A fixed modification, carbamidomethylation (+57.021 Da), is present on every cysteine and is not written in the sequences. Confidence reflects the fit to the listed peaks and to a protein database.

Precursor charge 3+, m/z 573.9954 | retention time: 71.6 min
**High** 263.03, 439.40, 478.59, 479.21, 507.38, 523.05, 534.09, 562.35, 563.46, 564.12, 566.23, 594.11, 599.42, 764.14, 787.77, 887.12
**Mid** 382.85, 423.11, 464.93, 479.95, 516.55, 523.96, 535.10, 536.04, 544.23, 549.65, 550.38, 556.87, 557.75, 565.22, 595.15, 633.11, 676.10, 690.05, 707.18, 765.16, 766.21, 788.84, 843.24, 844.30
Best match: VKEYLPILGLADFNK - 0.98
Molecular formula: C82H130N18O22 | Monoisotopic mass: 1718.9607 Da | Intensity explained: 51% | Bond coverage: 7 of 14 | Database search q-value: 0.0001
What each peak is: y(7)(2+) (382.85), y(8)(2+) (439.40), b(8)(2+) (478.59), b(9)(2+) (507.38), y(4) (523.05), y(10)(2+) (544.23), b(10)(2+) (564.12), y(5) (594.11), y(5) 13C (595.15), b(11)(2+) (599.42), b(5) (633.11), y(6) (707.18), y(7) (764.14), y(7) 13C (765.16), b(14)(2+) (787.77), b(7) (843.24)

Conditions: The enzyme used for digestion was trypsin. Fragmentation technique: CID. Low-resolution MS/MS; allow 0.5 m/z on fragment masses.